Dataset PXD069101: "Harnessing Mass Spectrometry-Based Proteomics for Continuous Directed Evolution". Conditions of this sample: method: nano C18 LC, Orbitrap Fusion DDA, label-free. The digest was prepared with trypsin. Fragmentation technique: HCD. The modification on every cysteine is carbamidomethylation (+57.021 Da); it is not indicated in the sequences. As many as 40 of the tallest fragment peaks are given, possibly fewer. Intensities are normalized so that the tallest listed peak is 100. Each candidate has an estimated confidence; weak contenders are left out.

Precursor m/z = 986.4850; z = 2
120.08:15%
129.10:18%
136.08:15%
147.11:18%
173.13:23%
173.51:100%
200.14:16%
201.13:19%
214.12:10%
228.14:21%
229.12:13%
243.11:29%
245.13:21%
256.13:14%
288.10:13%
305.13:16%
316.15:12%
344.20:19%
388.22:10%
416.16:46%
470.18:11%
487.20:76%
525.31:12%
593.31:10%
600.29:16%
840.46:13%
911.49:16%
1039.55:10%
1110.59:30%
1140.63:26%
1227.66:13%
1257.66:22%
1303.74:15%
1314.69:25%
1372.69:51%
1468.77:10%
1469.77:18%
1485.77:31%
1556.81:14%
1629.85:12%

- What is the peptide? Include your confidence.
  {"[Acetyl]-MNQAIDFAQASIDSYKK": "very high, 99%"}

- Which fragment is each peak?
  487.20 b4
1372.69 y12
416.16 b3
1485.77 y13
1110.59 y10
243.11 internal NQ
173.13 internal SI-CO
1257.66 y11
201.13 internal SI
147.11 y1
129.10 y1-H2O
911.49 y8
600.29 b5
136.08 Y immonium
120.08 F immonium
1556.81 y14
840.46 y7
229.12 internal ID
288.10 b2
525.31 y4
316.15 internal SID
470.18 b4-NH3
1039.55 y9